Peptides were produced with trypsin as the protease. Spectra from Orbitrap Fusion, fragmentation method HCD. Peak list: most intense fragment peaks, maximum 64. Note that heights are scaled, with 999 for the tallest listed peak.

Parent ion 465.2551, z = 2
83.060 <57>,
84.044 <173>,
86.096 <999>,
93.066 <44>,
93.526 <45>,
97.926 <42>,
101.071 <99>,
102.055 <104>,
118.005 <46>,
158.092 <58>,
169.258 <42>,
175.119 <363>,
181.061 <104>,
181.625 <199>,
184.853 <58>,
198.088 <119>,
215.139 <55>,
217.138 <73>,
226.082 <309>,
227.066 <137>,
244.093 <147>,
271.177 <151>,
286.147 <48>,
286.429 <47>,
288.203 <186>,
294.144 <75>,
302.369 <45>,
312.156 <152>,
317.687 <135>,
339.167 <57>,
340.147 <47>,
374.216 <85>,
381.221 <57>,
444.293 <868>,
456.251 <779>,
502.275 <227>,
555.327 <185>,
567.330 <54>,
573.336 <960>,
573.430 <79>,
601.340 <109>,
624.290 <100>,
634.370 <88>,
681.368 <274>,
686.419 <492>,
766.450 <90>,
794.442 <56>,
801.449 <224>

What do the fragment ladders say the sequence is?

Precursor m/z 465.2551, charge 2+, neutral mass 928.496 Da.

y series from the C-terminal end, starting value H2O + H+ (19.018):
y1 175.119: +156.101 = R
y2 288.203: +113.084 = L/I
y? 444.293: +156.090 = maybe R, or G + V; order not shown
y? 573.336: +129.043 = E
y? 686.419: +113.083 = L/I
y? 801.449: +115.030 = D
Gap between the last y ion and the whole peptide (MH+): 128.05 = Q

These singly charged ions give only part of the sequence: QDLE(156.090 Da)LR. Leu and Ile weigh the same, so both are written L.

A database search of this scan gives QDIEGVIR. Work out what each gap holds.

GV accounts for the 156.090 gap (calc. 156.090).
The peptide's calculated mass is 928.498 Da.

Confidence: 0.99
Fragment assignments: 175.119 = y(1)+, 288.203 = y(2)+, 444.293 = y(4)+, 573.336 = y(5)+, 686.419 = y(6)+, 801.449 = y(7)+, 244.093 = b(2)+, 158.092 = y(1)-NH3+, 271.177 = y(2)-NH3+, 555.327 = y(5)-H2O+, 226.082 = b(2)-H2O+, 227.066 = b(2)-NH3+, 339.167 = b(3)-H2O+, 340.147 = b(3)-NH3+, 101.071 = a(1)+, 456.251 = prec-H2O++, 84.044 = imm. E-H2O, 86.096 = imm. L/I, 102.055 = imm. E